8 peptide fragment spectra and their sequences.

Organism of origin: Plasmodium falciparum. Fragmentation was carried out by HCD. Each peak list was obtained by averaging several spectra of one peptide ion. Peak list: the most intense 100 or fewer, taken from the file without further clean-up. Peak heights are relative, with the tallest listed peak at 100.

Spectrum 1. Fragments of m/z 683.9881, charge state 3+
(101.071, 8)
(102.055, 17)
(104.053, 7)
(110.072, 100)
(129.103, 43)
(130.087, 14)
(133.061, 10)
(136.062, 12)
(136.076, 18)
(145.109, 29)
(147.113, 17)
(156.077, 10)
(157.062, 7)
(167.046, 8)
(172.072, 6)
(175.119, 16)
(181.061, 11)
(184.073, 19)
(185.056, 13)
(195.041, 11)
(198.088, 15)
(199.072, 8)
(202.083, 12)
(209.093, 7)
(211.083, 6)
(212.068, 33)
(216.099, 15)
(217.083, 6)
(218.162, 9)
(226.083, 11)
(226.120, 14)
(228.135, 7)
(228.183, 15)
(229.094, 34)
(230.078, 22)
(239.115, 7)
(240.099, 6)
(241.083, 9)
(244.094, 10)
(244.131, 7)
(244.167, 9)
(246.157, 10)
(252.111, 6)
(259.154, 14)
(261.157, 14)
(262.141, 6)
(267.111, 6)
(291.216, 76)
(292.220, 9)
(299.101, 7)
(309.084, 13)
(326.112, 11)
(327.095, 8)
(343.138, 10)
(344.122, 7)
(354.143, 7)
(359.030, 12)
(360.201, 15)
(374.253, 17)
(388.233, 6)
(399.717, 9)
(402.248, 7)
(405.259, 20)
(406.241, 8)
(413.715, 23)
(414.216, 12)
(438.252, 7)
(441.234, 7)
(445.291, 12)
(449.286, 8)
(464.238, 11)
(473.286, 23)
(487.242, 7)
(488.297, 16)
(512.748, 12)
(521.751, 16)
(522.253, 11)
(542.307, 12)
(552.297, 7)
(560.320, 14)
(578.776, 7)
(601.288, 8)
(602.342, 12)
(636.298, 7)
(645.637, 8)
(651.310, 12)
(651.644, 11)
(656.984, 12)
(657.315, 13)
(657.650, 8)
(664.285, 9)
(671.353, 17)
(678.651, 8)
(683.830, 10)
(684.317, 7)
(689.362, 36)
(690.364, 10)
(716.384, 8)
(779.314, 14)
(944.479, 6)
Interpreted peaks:
ion	m/z
immonium E	102.055
immonium M	104.053
immonium H	110.072
intact tag	145.109
a1	218.162
b1	246.157
y1	291.216
y1 M+1	292.220
internal NNN	343.138
internal DNN	344.122
internal SEH	354.143
b2	360.201
y2-CH4SO	374.253
b6++	413.715
b6++ M+1	414.216
y2	438.252
a3	445.291
b7++	464.238
b3	473.286
y3-CH4SO	488.297
b8-H2O++	512.748
b8++	521.751
b8++ M+1	522.253
b4-H2O	542.307
y3	552.297
b4	560.320
b9++	578.776
y4-CH4SO	602.342
b5-H2O	671.353
b5	689.362
b5 M+1	690.364
y5-CH4SO	716.384
y7-CH4SO	944.479
Putative peptide: [iTRAQ4plex]-TNISEHTDNNNNNM[Oxidation]K[iTRAQ4plex] (firm, 99%)

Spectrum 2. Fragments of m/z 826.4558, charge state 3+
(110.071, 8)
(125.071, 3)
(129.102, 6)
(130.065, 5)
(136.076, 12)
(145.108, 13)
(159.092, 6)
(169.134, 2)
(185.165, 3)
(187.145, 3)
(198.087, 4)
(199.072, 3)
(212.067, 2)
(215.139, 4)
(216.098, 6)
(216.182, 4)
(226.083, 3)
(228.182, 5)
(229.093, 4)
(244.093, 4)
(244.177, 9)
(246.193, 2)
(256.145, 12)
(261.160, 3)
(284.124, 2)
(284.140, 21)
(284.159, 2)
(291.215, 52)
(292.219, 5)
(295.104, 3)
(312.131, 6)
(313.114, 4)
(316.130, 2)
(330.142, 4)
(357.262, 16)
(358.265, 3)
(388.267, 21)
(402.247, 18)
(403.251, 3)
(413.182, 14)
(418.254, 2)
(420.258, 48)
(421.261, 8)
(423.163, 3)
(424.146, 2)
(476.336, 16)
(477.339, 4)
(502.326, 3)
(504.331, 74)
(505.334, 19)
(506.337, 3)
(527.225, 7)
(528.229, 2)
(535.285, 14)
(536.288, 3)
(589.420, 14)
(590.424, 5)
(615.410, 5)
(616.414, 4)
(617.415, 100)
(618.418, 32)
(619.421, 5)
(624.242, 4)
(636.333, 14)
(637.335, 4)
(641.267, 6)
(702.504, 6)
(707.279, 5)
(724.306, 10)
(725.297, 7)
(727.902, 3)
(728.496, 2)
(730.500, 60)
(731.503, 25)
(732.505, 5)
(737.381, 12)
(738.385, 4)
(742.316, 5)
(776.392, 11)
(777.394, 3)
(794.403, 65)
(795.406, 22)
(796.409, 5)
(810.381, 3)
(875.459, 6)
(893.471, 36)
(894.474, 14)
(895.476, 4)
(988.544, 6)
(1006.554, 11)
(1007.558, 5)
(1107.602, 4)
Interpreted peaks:
ion	m/z
intact tag	145.108
immonium W	159.092
internal TL-CO	187.145
internal NT-H2O	198.087
internal TL	215.139
internal NT	216.098
a1	216.182
internal EN-H2O	226.083
internal NN	229.093
internal EN	244.093
b1	244.177
internal PW-CO	256.145
internal LF	261.160
internal PW	284.140
y1	291.215
y1 M+1	292.219
internal NNT-H2O	312.131
internal WE	316.130
internal NNT	330.142
b2	357.262
b2 M+1	358.265
y2-H2O	402.247
y2-H2O M+1	403.251
internal PWE	413.182
y2	420.258
y2 M+1	421.261
a3	476.336
a3 M+1	477.339
b3	504.331
b3 M+1	505.334
b3 M+2	506.337
internal PWEN	527.225
internal PWEN M+1	528.229
y3	535.285
y3 M+1	536.288
a4	589.420
a4 M+1	590.424
b4	617.415
b4 M+1	618.418
b4 M+2	619.421
y4	636.333
y4 M+1	637.335
internal PWENN	641.267
a5	702.504
b5	730.500
b5 M+1	731.503
b5 M+2	732.505
y5	737.381
y5 M+1	738.385
internal PWENNT	742.316
y6-H2O	776.392
y6-H2O M+1	777.394
y6	794.403
y6 M+1	795.406
y6 M+2	796.409
y7-H2O	875.459
y7	893.471
y7 M+1	894.474
y7 M+2	895.476
y8-H2O	988.544
y8	1006.554
y8 M+1	1007.558
y9	1107.602
Putative peptide: [iTRAQ4plex]-VLFLLPWENNTLVGTTDEK[iTRAQ4plex] (firm, 99%)

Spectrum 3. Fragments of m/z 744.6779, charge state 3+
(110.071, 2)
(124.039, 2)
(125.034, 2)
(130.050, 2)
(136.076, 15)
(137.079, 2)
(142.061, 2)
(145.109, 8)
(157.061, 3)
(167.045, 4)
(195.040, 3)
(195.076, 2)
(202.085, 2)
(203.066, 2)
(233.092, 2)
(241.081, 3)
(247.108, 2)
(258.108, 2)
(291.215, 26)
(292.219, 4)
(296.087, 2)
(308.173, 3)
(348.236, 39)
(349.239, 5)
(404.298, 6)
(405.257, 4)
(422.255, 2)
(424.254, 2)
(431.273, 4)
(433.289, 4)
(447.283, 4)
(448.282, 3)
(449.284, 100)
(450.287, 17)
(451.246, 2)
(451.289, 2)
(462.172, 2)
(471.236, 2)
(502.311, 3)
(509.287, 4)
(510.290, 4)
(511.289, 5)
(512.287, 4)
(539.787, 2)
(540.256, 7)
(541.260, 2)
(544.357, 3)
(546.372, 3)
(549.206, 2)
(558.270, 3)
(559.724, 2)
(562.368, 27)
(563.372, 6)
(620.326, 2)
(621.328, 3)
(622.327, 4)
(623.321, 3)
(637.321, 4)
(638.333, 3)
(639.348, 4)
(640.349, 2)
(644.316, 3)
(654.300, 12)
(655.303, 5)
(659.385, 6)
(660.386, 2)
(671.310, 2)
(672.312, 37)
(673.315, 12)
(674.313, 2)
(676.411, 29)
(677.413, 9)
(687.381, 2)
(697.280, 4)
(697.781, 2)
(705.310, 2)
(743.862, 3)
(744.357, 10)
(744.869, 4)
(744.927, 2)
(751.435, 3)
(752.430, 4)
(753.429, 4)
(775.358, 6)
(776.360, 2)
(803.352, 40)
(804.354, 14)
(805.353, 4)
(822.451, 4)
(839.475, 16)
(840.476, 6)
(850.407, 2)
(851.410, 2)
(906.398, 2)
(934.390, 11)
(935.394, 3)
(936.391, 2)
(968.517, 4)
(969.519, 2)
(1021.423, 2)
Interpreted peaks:
ion	m/z
immonium Y	136.076
immonium Y M+1	137.079
intact tag	145.109
internal SN	202.085
internal SD	203.066
internal QE	258.108
y1	291.215
y1 M+1	292.219
b1	308.173
y2	348.236
y2 M+1	349.239
y3-H2O	431.273
y3	449.284
y3 M+1	450.287
y3 M+2	451.289
internal MSDQ	462.172
b2	471.236
y8-H2O++	539.787
b3-H2O	540.256
b3-H2O M+1	541.260
y4-H2O	544.357
b3	558.270
y4	562.368
y4 M+1	563.372
a4	644.316
b4-H2O	654.300
b4-H2O M+1	655.303
y5-NH3	659.385
y5-NH3 M+1	660.386
b4	672.312
b4 M+1	673.315
b4 M+2	674.313
y5	676.411
y5 M+1	677.413
a5	775.358
a5 M+1	776.360
b5	803.352
b5 M+1	804.354
b5 M+2	805.353
y6-NH3	822.451
y6	839.475
y6 M+1	840.476
a6	906.398
b6	934.390
b6 M+1	935.394
b6 M+2	936.391
y7	968.517
y7 M+1	969.519
b7	1021.423
Putative peptide: [iTRAQ4plex]-YYSNMMSDQEYNITGK[iTRAQ4plex] (firm, 99%)

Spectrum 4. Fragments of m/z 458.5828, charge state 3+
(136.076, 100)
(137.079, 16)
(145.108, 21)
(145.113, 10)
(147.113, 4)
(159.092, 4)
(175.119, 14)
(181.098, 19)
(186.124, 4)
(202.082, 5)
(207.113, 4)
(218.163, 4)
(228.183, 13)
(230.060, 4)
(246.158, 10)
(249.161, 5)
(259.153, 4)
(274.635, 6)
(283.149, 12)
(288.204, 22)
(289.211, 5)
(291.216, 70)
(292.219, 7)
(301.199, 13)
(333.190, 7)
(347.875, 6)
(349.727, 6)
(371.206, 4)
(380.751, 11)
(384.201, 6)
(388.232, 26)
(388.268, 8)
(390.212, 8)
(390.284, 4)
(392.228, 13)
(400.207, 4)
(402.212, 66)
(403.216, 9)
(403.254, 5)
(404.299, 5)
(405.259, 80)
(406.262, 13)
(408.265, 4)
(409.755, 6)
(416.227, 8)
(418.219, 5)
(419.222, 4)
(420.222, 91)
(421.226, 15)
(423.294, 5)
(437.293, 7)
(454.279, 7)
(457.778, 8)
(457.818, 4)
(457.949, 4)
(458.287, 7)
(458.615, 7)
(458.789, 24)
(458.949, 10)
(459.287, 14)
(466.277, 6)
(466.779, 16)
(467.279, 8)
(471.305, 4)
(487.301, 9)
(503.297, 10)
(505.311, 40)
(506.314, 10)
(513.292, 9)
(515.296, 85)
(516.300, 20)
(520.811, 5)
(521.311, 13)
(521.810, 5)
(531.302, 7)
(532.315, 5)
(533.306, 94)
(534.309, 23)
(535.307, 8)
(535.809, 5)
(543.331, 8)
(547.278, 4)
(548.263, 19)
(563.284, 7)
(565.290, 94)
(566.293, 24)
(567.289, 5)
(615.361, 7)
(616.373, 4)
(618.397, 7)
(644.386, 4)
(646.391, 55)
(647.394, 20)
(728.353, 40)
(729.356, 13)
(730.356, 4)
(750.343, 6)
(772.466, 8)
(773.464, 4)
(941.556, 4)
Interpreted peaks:
ion	m/z
immonium Y	136.076
immonium Y M+1	137.079
intact tag	145.108
a1	218.163
b1	246.158
y3-NH3++	274.635
y3++	283.149
y1	291.216
y1 M+1	292.219
b2	333.190
y2-NH3	388.232
a3	392.228
b3-H2O	402.212
b3-H2O M+1	403.216
y2	405.259
y2 M+1	406.262
b3	420.222
b3 M+1	421.226
a4	505.311
a4 M+1	506.314
b4-H2O	515.296
b4-H2O M+1	516.300
b4	533.306
b4 M+1	534.309
b4 M+2	535.307
y3-H2O	547.278
y3-NH3	548.263
y3	565.290
y3 M+1	566.293
y3 M+2	567.289
a5	618.397
b5	646.391
b5 M+1	647.394
y4	728.353
y4 M+1	729.356
y4 M+2	730.356
Putative peptide: [iTRAQ4plex]-TSSILYC[Carbamidomethyl]NK[iTRAQ4plex] (firm, 99%)
Source protein: Plasmepsin V (PMV, Q8I6Z5)
Protein's organism: Plasmodium falciparum

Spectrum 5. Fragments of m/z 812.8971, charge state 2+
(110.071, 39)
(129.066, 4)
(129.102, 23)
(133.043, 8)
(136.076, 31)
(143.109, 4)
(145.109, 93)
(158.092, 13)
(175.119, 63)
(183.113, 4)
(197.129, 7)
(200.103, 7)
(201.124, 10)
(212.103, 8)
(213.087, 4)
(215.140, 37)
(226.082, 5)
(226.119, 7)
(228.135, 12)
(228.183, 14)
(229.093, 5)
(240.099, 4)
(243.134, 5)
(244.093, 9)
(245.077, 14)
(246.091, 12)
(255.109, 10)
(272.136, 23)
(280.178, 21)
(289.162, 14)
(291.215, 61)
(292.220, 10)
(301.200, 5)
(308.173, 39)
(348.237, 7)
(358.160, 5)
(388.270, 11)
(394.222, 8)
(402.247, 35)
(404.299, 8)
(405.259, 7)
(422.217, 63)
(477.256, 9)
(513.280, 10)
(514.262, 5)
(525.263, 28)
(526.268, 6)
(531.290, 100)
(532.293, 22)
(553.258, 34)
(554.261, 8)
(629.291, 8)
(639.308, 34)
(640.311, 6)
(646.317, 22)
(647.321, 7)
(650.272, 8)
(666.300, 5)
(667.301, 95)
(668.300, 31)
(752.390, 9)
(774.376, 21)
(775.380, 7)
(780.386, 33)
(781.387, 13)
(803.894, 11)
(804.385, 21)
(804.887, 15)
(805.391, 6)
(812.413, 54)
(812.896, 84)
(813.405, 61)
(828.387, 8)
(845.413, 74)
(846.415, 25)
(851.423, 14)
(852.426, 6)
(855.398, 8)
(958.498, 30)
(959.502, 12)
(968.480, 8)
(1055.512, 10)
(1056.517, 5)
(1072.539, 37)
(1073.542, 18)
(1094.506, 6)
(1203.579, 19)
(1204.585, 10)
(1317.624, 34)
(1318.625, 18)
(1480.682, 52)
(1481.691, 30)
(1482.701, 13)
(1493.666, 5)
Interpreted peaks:
ion	m/z
immonium Y	136.076
intact tag	145.109
y1-NH3	158.092
y1	175.119
internal AQ	200.103
internal EI-CO	215.140
internal NI	228.135
internal EI	243.134
internal QD	244.093
internal DE	245.077
internal NM	246.091
y2-NH3	272.136
a1	280.178
y2	289.162
b1	308.173
internal DEI	358.160
a2	394.222
y3	402.247
b2	422.217
y4-H2O	513.280
y4-NH3	514.262
a3	525.263
a3 M+1	526.268
y4	531.290
y4 M+1	532.293
b3	553.258
b3 M+1	554.261
y5-NH3	629.291
a4	639.308
a4 M+1	640.311
y5	646.317
y5 M+1	647.321
b4-NH3	650.272
b4	667.301
b4 M+1	668.300
a5	752.390
y6	774.376
y6 M+1	775.380
b5	780.386
b5 M+1	781.387
precursor-H2O++	803.894
precursor-NH3++	804.385
precursor-NH3++ M+1	804.887
precursor-NH3++ M+2	805.391
precursor++	812.896
precursor++ M+1	813.405
y7-NH3	828.387
y7	845.413
y7 M+1	846.415
b6	851.423
b6 M+1	852.426
y8	958.498
y8 M+1	959.502
y9-NH3	1055.512
y9-NH3 M+1	1056.517
y9	1072.539
y9 M+1	1073.542
b8	1094.506
y10	1203.579
y10 M+1	1204.585
y11	1317.624
y11 M+1	1318.625
Putative peptide: [iTRAQ4plex]-YNMNIAQDEINR (firm, 99%)

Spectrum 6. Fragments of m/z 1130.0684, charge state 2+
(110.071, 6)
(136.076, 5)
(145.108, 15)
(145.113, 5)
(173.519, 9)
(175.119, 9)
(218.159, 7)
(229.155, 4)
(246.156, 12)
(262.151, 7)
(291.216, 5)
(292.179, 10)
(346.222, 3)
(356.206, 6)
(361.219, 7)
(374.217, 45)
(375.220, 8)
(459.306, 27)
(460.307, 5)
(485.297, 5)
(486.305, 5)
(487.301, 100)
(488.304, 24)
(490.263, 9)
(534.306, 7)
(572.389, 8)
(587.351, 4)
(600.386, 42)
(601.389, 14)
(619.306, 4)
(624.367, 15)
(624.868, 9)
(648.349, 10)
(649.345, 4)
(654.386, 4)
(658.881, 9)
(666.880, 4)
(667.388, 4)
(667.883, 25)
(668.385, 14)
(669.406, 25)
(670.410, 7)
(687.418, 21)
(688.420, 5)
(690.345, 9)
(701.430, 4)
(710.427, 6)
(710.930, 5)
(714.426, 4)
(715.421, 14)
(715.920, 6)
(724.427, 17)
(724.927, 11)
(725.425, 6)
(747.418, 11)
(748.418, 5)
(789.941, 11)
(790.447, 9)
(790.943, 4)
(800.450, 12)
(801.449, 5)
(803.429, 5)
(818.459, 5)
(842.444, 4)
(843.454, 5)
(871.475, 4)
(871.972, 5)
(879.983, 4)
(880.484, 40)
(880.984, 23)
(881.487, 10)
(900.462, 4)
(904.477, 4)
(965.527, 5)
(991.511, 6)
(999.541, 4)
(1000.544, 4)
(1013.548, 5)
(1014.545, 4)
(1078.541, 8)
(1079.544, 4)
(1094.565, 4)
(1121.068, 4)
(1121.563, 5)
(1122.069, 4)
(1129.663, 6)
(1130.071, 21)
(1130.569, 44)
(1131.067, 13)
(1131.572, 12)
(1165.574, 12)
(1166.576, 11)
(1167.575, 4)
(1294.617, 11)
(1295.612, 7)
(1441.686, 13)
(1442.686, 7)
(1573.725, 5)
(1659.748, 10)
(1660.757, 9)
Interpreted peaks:
ion	m/z
intact tag	145.108
y1	175.119
b1	246.156
y2	262.151
a2	346.222
b2-H2O	356.206
y3	361.219
b2	374.217
b2 M+1	375.220
a3	459.306
a3 M+1	460.307
b3	487.301
b3 M+1	488.304
y4	490.263
a4	572.389
b4	600.386
b4 M+1	601.389
y5	619.306
b5-H2O	669.406
b5-H2O M+1	670.410
b5	687.418
b5 M+1	688.420
y6	690.345
b6-H2O	800.450
b6-H2O M+1	801.449
y7	803.429
b6	818.459
y8	904.477
b7	965.527
y9	991.511
y10	1078.541
y10 M+1	1079.544
b8	1094.565
precursor-H2O++	1121.068
precursor-H2O++ M+1	1121.563
precursor-H2O++ M+2	1122.069
precursor++	1130.071
precursor++ M+1	1130.569
precursor++ M+2	1131.067
precursor++ M+3	1131.572
y11	1165.574
y11 M+1	1166.576
y11 M+2	1167.575
y12	1294.617
y12 M+1	1295.612
y13	1441.686
y13 M+1	1442.686
y15	1659.748
y15 M+1	1660.757
Putative peptide: [iTRAQ4plex]-TQLISMFESSSTLAEEVSR (firm, 99%)

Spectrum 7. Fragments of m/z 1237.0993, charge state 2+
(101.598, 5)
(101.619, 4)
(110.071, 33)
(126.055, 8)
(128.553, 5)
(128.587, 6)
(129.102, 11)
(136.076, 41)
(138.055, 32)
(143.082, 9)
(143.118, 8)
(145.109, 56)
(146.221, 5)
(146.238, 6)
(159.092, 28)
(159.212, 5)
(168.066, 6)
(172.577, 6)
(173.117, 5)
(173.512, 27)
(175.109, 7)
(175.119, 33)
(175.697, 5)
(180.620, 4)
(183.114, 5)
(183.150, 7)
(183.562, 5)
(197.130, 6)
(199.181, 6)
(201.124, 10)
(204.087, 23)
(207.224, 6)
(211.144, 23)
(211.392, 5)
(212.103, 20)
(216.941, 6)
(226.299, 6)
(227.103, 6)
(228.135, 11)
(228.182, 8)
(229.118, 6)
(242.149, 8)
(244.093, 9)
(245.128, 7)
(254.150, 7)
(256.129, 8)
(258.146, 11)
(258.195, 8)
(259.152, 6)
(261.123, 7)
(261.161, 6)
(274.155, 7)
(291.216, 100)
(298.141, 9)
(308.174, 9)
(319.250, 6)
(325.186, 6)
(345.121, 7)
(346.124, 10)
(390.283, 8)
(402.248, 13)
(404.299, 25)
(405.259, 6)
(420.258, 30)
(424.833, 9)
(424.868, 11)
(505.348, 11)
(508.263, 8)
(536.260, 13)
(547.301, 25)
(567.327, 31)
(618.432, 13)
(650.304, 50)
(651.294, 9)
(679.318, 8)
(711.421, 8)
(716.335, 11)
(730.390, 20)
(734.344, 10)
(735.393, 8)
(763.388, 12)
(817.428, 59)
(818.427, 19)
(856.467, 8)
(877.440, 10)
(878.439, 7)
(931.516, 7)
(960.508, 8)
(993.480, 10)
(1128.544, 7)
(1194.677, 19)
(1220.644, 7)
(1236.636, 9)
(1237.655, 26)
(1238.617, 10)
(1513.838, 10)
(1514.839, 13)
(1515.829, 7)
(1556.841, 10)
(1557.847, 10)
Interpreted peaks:
ion	m/z
immonium Y	136.076
intact tag	145.109
y1	291.216
b1	308.174
y2-H2O	402.248
y2	420.258
a3	508.263
b3	536.260
y3	567.327
b4	650.304
y4	730.390
a5	735.393
b5	763.388
y5	817.428
y5 M+1	818.427
Putative peptide: [iTRAQ4plex]-YNNNINEENFFISYFEK[iTRAQ4plex] (firm, 99%)
Source protein: Probable inorganic pyrophosphatase (MAL3P6.3, O77392)
Protein's organism: Plasmodium falciparum

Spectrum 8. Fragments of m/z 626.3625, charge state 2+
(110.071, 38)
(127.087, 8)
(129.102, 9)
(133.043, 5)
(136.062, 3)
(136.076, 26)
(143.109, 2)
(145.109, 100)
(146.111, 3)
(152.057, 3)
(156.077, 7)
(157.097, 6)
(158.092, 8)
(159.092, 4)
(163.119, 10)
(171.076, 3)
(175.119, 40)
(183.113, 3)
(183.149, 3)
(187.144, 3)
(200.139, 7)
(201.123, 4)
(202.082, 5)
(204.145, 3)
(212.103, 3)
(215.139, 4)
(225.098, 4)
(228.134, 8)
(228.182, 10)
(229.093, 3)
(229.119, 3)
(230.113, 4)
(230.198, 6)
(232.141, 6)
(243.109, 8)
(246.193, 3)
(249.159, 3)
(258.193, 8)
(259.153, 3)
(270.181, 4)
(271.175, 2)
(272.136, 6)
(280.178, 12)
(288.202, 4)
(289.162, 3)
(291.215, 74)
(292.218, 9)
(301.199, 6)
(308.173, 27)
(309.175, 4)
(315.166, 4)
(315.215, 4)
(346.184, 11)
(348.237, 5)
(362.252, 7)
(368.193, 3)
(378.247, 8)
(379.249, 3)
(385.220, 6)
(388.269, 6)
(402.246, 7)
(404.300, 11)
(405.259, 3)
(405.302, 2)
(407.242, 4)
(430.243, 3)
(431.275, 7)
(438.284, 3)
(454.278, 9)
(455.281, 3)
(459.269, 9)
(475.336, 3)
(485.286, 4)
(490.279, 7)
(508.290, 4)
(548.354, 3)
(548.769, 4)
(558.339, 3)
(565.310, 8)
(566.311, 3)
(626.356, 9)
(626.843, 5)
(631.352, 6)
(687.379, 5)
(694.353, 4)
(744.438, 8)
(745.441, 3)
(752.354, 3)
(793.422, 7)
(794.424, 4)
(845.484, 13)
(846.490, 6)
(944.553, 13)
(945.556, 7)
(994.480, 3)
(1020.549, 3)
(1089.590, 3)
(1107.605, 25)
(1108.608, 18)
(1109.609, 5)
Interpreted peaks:
ion	m/z
immonium Y	136.076
intact tag	145.109
intact tag M+1	146.111
y1-NH3	158.092
y1	175.119
y2-NH3	271.175
a1	280.178
y2	288.202
b1	308.173
b1 M+1	309.175
y3-NH3	385.220
y3	402.246
b2	407.242
b3-H2O	490.279
b3	508.290
precursor++	626.356
y5	631.352
y6	744.438
y6 M+1	745.441
y7	845.484
y7 M+1	846.490
y8	944.553
y8 M+1	945.556
Putative peptide: [iTRAQ4plex]-YVTLTQNIR (firm, 99%)